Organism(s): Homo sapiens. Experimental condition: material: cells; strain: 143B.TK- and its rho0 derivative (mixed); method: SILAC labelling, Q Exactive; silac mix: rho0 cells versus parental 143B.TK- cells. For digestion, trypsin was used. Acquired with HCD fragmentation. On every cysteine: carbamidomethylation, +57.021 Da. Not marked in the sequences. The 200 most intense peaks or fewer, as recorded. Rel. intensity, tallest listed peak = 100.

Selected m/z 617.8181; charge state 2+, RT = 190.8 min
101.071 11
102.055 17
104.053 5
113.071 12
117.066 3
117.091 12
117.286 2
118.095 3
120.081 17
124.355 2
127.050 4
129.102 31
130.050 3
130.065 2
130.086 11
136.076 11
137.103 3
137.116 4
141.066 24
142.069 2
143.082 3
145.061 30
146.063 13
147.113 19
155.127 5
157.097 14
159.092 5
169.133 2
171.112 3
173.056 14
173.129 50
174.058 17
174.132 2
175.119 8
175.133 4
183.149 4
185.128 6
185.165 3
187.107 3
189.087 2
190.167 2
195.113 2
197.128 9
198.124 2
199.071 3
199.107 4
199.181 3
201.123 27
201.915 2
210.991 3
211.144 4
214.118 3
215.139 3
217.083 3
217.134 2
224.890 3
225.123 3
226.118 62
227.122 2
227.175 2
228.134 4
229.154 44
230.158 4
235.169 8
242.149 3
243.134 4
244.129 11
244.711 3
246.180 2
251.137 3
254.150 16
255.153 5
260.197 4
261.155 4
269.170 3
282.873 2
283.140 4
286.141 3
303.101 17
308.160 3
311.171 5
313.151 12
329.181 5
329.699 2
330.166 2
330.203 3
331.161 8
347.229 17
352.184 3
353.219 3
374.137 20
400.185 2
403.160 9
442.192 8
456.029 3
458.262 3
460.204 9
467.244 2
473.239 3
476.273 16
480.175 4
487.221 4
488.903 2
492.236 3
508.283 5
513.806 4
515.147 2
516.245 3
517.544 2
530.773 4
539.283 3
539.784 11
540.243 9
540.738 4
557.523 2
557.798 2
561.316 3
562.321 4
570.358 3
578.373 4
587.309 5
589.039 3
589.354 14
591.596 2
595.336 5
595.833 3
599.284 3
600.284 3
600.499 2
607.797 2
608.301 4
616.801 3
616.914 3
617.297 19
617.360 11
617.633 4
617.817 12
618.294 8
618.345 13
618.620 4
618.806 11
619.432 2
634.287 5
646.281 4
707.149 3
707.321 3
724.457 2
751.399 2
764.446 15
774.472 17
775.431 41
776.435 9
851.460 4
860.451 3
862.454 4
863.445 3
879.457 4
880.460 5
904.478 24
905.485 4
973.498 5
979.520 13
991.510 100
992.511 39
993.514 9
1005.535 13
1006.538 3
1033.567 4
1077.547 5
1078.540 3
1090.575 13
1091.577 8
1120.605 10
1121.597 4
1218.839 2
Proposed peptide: (carb)-TVSEWLESIK (confidence 99%)
Mods: carbamylation on the N-terminus
Chemical formula: C55H87N13O19
Mass error: -2.0 ppm
Matched intensity: 40%
Cleavages seen: 9 of 9
Precursor neutral mass: 1233.622 Da
Annotated peaks:
* 147.113 = y1
* 260.197 = y2
* 347.229 = y3
* 476.273 = y4
* 589.354 = y5
* 775.431 = y6
* 904.478 = y7
* 991.510 = y8
* 1090.575 = y9
* 145.061 = b1
* 244.129 = b2
* 331.161 = b3
* 460.204 = b4
* 646.281 = b5
* 129.102 = y1-18
* 130.086 = y1-17
* 330.203 = y3-17
* 458.262 = y4-18
* 973.498 = y8-18
* 226.118 = b2-18
* 313.151 = b3-18
* 442.192 = b4-18
* 117.066 = a1
* 617.817 = precursor^2+
* 330.166 = internal-LES
* 403.160 = internal-SEW
* 516.245 = internal-SEWL
* 102.055 = imm. E
* 159.092 = imm. W
* 227.122 = b2-18 isotope
* 776.435 = y6 isotope
* 905.485 = y7 isotope
* 992.511 = y8 isotope
* 993.514 = y8 2nd isotope
* 1091.577 = y9 isotope